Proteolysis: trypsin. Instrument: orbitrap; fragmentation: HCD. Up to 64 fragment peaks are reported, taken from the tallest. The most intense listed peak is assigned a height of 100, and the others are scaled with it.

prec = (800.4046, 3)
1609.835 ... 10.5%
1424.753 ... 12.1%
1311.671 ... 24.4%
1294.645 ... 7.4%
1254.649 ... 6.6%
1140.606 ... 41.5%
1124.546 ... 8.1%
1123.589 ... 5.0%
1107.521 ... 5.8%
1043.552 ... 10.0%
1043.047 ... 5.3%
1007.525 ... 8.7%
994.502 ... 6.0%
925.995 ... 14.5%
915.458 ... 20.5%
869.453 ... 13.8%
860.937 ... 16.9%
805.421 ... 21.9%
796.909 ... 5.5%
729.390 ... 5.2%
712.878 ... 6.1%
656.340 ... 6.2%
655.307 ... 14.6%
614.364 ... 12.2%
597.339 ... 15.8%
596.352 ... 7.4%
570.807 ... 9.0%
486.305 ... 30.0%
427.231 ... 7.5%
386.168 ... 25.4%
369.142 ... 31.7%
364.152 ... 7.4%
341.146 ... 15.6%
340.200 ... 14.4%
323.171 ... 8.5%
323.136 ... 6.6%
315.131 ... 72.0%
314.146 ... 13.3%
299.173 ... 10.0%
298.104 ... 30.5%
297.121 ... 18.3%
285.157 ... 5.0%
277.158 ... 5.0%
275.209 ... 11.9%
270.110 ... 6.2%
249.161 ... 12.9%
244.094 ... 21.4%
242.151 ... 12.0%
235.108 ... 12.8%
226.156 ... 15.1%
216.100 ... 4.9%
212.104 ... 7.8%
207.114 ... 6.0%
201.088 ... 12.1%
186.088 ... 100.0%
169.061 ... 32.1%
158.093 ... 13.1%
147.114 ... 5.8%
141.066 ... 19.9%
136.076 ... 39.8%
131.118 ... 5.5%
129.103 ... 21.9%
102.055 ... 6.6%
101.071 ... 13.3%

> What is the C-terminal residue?
Lysine (K)

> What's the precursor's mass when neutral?
2398.192 Da, which is the difference m/z − 1.00728 multiplied by 3.

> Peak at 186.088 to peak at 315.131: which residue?
The interval measures 129.043 and matches glutamate (E), residue mass 129.043.

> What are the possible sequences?
1. ANEAYLQGQLGNPKGEDQPNKK - 0.99

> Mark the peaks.
- 147.11: y1
- 275.21: y2
- 486.31: y4
- 614.36: y5
- 729.39: y6
- 915.46: y8
- 1043.55: y9
- 1140.61: y10
- 570.81: y10²⁺
- 1254.65: y11
- 1311.67: y12
- 656.34: y12²⁺
- 1424.75: y13
- 712.88: y13²⁺
- 1609.84: y15
- 805.42: y15²⁺
- 869.45: y16²⁺
- 926.00: y17²⁺
- 1007.53: y18²⁺
- 1043.05: y19²⁺
- 186.09: b2
- 315.13: b3
- 386.17: b4
- 129.10: y1-H2O
- 597.34: y5-NH3
- 299.17: y5-NH3²⁺
- 1294.65: y12-NH3
- 796.91: y15-NH3²⁺
- 860.94: y16-NH3²⁺
- 169.06: b2-NH3
- 297.12: b3-H2O
- 298.10: b3-NH3
- 369.14: b4-NH3
- 158.09: a2
- 201.09: int. EA
- 207.11: int. AY-CO
- 212.10: int. NP
- 216.10: int. NE-CO
- 226.16: int. PK
- 235.11: int. AY
- 242.15: int. LQ
- 244.09: int. NE
- 249.16: int. YL-CO
- 277.16: int. YL
- 285.16: int. LGN
- 314.15: int. QGQ
- 340.20: int. NPK
- 341.15: int. DQP
- 364.15: int. EAY
- 427.23: int. LQGQ
- 655.31: int. PKGEDQ
- 101.07: immonium Q
- 102.06: immonium E
- 136.08: immonium Y